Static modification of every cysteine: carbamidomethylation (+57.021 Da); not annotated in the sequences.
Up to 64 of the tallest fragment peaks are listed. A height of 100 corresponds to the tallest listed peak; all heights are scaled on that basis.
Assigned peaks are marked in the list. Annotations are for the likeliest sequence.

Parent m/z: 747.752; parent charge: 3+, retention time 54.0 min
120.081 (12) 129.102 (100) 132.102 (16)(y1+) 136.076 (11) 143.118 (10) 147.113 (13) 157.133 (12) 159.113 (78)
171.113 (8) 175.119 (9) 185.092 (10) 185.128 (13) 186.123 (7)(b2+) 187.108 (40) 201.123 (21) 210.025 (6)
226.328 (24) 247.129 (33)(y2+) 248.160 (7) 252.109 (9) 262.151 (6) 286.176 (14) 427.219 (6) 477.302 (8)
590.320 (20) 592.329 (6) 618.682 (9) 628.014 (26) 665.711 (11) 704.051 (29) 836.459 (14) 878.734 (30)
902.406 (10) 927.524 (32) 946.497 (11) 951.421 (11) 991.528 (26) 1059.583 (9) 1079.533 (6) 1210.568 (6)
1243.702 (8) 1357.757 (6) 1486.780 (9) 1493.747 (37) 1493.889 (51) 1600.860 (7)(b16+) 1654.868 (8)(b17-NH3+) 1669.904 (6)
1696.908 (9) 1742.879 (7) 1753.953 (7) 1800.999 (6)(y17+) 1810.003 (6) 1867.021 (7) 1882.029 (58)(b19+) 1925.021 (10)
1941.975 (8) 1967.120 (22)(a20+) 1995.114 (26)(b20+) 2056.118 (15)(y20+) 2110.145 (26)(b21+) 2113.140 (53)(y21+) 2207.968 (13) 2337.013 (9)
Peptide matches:
1. KGPASPTRPAAPRPSEAPLLDL | probable, 90%
Mods: none
Matched intensity: 24%
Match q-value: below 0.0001
Protein match: dynamin GTPase (Dnm1, A0A8I6AHJ0)
Taxon: Rattus norvegicus

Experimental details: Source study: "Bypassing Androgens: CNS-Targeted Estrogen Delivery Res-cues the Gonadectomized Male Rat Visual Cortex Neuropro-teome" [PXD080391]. In terms of species, the sample is from Rattus norvegicus. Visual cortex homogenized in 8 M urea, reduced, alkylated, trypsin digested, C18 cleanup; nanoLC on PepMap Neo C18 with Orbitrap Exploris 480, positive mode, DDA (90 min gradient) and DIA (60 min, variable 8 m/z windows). The proteins were cleaved with trypsin. Instrument of acquisition: Orbitrap Exploris 480.